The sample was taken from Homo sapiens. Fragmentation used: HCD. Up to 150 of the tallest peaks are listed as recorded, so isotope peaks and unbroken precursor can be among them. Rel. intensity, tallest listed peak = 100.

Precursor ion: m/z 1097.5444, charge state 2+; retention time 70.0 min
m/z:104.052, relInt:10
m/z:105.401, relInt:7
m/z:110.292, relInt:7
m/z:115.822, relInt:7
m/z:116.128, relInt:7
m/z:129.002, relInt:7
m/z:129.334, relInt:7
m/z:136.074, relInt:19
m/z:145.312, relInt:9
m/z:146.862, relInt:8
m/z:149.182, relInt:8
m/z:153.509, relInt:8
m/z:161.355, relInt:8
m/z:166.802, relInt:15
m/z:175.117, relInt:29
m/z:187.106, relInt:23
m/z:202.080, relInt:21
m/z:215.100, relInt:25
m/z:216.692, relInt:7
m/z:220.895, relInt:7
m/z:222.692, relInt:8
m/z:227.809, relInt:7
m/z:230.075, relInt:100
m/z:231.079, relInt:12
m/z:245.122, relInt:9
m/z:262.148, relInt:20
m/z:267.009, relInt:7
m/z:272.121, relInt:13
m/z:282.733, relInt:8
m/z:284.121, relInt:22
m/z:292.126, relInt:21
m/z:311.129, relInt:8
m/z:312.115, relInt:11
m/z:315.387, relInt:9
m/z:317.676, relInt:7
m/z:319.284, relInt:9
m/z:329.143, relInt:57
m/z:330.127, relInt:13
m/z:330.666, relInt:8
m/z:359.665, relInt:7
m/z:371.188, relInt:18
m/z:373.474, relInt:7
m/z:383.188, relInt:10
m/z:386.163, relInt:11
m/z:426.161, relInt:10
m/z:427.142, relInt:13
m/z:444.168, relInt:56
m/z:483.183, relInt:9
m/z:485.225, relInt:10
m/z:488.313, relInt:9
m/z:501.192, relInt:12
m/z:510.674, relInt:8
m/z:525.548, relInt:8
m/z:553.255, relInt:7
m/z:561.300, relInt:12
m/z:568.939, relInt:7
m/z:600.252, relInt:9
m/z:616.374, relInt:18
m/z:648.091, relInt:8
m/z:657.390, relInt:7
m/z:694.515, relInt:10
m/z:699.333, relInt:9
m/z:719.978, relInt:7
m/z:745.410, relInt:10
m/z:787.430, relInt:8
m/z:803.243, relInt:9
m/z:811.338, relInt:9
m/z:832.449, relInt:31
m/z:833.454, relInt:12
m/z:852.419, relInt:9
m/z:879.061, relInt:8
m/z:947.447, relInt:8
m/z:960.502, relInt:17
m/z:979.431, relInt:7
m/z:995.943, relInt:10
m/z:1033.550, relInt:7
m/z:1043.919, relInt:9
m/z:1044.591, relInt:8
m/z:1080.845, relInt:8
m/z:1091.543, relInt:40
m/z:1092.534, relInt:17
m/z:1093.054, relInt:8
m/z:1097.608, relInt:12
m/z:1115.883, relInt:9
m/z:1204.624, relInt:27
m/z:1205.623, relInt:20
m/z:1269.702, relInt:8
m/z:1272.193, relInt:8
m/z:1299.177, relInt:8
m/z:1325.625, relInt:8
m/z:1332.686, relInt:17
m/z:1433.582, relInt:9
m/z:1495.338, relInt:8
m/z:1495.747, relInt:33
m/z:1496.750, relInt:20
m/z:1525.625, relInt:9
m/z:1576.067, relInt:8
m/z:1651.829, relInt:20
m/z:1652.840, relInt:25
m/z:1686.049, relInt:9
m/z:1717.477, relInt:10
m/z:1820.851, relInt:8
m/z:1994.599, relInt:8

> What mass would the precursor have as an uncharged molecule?
Take the m/z, subtract 1.00728, multiply what remains by 2, and you get 2193.074 Da.

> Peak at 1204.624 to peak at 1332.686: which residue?
The gap amounts to 128.062; the matching residue is glutamine (Q) at residue mass 128.059.

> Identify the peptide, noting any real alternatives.
* NDVDVGVYQLMQSEQLLSR [99%]

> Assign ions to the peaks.
104.05 -> immonium M | 136.07 -> immonium Y | 175.12 -> y1 | 187.11 -> internal-DV-CO | 202.08 -> a2 | 215.10 -> internal-DV | 230.08 -> b2 | 231.08 -> b2 iso1 | 245.12 -> y2-NH3 | 262.15 -> y2 | 272.12 -> internal-DVG | 292.13 -> internal-YQ | 311.13 -> b3-H2O | 312.12 -> b3-NH3 | 329.14 -> b3 | 330.13 -> internal-DVD | 371.19 -> internal-EQL | 426.16 -> b4-H2O | 427.14 -> b4-NH3 | 444.17 -> b4 | 488.31 -> y4 | 600.25 -> b6 | 616.37 -> y5 | 699.33 -> b7 | 745.41 -> y6 | 832.45 -> y7 | 833.45 -> y7 iso1 | 960.50 -> y8 | 1091.54 -> y9 | 1204.62 -> y10 | 1205.62 -> y10 iso1 | 1332.69 -> y11 | 1495.75 -> y12 | 1496.75 -> y12 iso1 | 1651.83 -> y14 | 1652.84 -> y14 iso1

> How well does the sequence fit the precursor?
Against the calculated m/z of 1097.5441, the error is +0.3 ppm.